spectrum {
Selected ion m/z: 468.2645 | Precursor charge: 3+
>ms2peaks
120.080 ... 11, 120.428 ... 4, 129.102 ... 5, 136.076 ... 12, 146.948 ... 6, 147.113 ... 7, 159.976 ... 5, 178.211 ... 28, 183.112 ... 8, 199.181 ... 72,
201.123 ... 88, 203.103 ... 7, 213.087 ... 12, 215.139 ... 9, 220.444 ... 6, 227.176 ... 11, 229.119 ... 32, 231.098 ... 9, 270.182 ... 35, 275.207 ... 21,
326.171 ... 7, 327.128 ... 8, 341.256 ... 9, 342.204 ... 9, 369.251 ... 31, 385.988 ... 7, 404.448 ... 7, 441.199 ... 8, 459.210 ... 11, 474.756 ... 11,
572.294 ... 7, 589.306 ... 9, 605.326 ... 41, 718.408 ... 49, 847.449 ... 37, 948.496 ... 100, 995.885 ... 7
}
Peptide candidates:
- LLDITELTNDKK | 99%
Monoisotopic mass: 1401.7715 Da
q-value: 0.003
Annotated peaks: 129.10 y1-H2O, 147.11 y1, 199.18 a2, 201.12 LD-CO internal, 203.10 TE-CO internal, 213.09 TE-H2O internal, 215.14 IT internal, 227.18 b2, 229.12 LD internal, 231.10 TE internal, 275.21 y2, 342.20 b3, 459.21 DITE internal, 474.76 y8++, 605.33 y5, 718.41 y6, 847.45 y7, 948.50 y8

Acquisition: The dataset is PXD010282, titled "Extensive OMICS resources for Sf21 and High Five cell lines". Species in the dataset: Spodoptera frugiperda and Trichoplusia ni. Sample conditions: strain: High Five; material: cells; extract: tryptic peptides, high pH reversed-phase prefractionated; method: MaxQuant Andromeda peak list, HCD FTMS. The sample was digested using trypsin. Fragment m/z values are singly charged equivalents where a charge could be assigned, and as recorded otherwise.